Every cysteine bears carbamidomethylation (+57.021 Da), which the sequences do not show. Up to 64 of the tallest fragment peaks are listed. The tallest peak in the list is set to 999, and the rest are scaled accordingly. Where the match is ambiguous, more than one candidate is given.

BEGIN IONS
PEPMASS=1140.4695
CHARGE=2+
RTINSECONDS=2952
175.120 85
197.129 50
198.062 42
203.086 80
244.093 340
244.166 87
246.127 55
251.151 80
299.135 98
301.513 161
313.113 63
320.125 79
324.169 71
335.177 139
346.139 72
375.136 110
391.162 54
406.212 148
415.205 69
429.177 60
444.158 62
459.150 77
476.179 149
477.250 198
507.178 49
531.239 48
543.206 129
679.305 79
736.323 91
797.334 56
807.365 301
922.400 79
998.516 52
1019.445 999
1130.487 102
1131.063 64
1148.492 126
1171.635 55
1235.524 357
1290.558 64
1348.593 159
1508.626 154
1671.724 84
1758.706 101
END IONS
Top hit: GDAMFSYCLSEPDAGSDAAGMK
Assignment confidence: secure
PTMs: only the fixed ones | Molecular formula: C94H142N24O36S3 | Precursor error: +2.8 ppm | Protein's organism: Streptomyces peucetius | Neutral mass: 2278.924 Da
Matched peaks: 203.086 -> int. AM; 244.093 -> b3; 335.177 -> y3; 375.136 -> b4; 406.212 -> y4; 477.250 -> y5; 543.206 -> int. PDAGSD; 679.305 -> y7; 736.323 -> y8; 807.365 -> y9; 922.400 -> y10; 1019.445 -> y11; 1130.487 -> y12-H2O; 1148.492 -> y12; 1235.524 -> y13; 1348.593 -> y14; 1508.626 -> y15; 1671.724 -> y16; 1758.706 -> y17

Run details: The sample is from Streptomyces peucetius subsp. caesius. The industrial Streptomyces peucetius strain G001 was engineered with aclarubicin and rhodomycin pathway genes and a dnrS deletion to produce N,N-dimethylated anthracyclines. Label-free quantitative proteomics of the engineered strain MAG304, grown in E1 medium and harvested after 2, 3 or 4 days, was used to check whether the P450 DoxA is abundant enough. Peptides were produced with trypsin as the protease. Peptides were fragmented with HCD and the spectra were recorded on Q Exactive HF.